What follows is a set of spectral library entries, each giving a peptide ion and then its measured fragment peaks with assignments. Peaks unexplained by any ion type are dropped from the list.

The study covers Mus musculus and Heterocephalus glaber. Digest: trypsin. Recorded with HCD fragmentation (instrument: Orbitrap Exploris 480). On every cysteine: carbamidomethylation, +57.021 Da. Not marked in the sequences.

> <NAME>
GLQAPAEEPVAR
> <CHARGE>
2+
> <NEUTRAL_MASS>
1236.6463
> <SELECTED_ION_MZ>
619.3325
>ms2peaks
868.452; 999 <y8+>
939.488; 350 <y9+>
299.172; 314 <b3+>
171.113; 158 <b2+>
434.731; 144 <y8++>
442.277; 142 <y4+>
571.317; 121 <y5+>
771.404; 76 <y7+>
143.119; 73 <a2+>
700.369; 50 <y6+>
END
ID confidence: confident

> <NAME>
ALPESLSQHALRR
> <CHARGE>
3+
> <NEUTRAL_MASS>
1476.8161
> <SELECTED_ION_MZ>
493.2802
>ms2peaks
647.355; 999 <y11++>
534.309; 769 <y9++>
598.829; 636 <y10++>
431.906; 493 <y11+++>
157.134; 268 <a2+>
638.844; 115 <y11-NH3++>
175.119; 109 <y1+>
199.108; 109 <PE-CO internal>
590.316; 102 <y10-NH3++>
525.797; 97 <y9-NH3++>
227.104; 87 <PE internal>
434.247; 74 <y7++>
185.129; 62 <b2+>
589.822; 59 <y10-H2O++>
490.794; 48 <y8++>
112.088; 38 <imm. R-NH3>
END
ID confidence: confident

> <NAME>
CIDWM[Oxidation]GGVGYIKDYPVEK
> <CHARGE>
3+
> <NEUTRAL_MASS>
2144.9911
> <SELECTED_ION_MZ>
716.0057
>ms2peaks
246.127; 999 <a2+>
389.149; 214 <b3+>
472.278; 212 <y4+>
129.102; 199 <y1-H2O+>
635.344; 185 <y5+>
274.122; 165 <b2+>
878.464; 148 <y7+>
276.157; 117 <y2+>
133.043; 109 <a1+>
750.369; 106 <y6+>
258.145; 99 <y2-H2O+>
147.113; 97 <y1+>
991.544; 92 <y8+>
713.375; 88 <y13++ 13C>
136.076; 88 <imm. Y>
712.876; 86 <y13++>
786.396; 82 <y14++>
1425.747; 81 <y13+ 13C>
159.092; 72 <imm. W>
936.954; 66 <y16++>
1424.732; 65 <y13+>
302.113; 63 <DW internal>
130.086; 51 <y1-NH3+>
326.171; 51 <PVE internal>
END
ID confidence: confident

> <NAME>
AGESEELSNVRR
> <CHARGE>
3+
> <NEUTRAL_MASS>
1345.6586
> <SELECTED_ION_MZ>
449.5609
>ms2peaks
545.288; 999 <y9++>
638.319; 673 <y11++>
609.804; 447 <y10++>
437.249; 305 <y7++>
501.769; 300 <y8++>
175.119; 238 <y1+>
129.066; 182 <b2+>
629.314; 175 <y11-H2O++>
600.798; 127 <y10-H2O++>
372.727; 122 <y6++>
614.341; 112 <y5-NH3+>
187.073; 107 <GE internal>
428.246; 82 <y7-H2O++>
316.185; 79 <y5++>
END
ID confidence: confident